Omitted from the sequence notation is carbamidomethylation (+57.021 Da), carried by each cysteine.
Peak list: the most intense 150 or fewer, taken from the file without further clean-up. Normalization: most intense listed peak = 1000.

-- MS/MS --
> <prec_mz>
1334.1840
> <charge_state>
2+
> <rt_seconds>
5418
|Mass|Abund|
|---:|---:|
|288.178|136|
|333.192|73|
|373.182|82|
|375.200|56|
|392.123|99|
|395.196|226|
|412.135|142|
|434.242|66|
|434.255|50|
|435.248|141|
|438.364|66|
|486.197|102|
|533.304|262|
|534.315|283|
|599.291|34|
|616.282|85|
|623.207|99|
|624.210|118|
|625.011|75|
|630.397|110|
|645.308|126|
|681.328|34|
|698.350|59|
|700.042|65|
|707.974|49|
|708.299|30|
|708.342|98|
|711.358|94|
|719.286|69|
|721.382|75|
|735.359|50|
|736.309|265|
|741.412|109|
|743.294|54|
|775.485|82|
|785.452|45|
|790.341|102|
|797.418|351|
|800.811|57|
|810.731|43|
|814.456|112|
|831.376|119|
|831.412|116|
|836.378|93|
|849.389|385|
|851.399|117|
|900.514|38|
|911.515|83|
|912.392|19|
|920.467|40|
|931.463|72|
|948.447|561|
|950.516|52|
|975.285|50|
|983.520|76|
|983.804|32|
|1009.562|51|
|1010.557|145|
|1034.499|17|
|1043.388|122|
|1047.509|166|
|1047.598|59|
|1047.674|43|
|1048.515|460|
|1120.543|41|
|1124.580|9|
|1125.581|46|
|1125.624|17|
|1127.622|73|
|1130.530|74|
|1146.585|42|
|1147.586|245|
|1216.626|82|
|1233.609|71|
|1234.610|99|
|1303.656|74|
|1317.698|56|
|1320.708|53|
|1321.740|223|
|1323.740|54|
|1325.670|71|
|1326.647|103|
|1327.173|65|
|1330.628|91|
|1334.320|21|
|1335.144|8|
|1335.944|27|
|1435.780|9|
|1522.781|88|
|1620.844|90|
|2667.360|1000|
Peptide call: YSPDCILVVVSNPVDVLTYVTWK
Probability: 0.99
PTMs: only the fixed ones; Molecular formula: C124H191N27O36S; Monoisotopic mass: 2666.3666 Da; Intensity explained: 41%; Bond coverage: 14 of 22; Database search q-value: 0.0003; Order not shown by the fragments: Y1-C5, P13-V14, V16-L17, T18-Y19, W22-K23
Labelled peaks: 333.192 is y2, 434.242 is y3, 533.304 is y4, 797.418 is y6, 1009.562 is y8, 1124.580 is y9, 1320.708 is y11, 1620.844 is y14, 623.207 is b5, 736.309 is b6, 849.389 is b7, 948.447 is b8, 1047.509 is b9, 1146.585 is b10, 1233.609 is b11, 831.376 is b7-H2O, 1330.628 is b12-NH3, 708.299 is a6, 1325.670 is parent-NH3^2, 2667.360 is parent, 486.197 is int PDCI, 698.350 is int PDCILV, 1234.610 is b11+i

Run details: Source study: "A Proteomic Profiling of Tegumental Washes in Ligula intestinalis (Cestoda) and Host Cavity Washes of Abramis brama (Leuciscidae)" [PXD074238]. Sample details: extract: PBS wash with protease inhibitors. The digestion used trypsin. Spectrometer: timsTOF Pro.